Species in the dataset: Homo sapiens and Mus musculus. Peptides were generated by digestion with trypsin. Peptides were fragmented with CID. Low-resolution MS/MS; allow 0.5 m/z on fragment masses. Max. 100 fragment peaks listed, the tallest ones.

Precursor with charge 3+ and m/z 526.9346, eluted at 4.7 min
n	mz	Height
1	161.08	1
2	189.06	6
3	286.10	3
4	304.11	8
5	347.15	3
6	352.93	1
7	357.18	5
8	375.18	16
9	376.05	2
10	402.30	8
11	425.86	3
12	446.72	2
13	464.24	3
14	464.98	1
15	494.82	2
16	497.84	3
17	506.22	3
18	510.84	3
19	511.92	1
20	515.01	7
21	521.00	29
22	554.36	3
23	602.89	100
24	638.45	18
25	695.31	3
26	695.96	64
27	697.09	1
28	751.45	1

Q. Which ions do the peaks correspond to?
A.
b2	189.06
b3-H2O	286.10
b3	304.11
a4	347.15
b4-H2O	357.18
b4	375.18
b4 M+1	376.05
y9^3	402.30
y7^2	510.84
precursor-H2O^3	521.00
y8^2	554.36
y9^2	602.89
y10^2	638.45
y11^2	695.96

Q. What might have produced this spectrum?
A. STDAPSQSTGDRK(tmt)
ID confidence: 99%

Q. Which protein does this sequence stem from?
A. Trinucleotide repeat-containing gene 6B protein (TNRC6B, Q9UPQ9, Homo sapiens), residues 406 to 418; it is shared, with other genes numbering 1.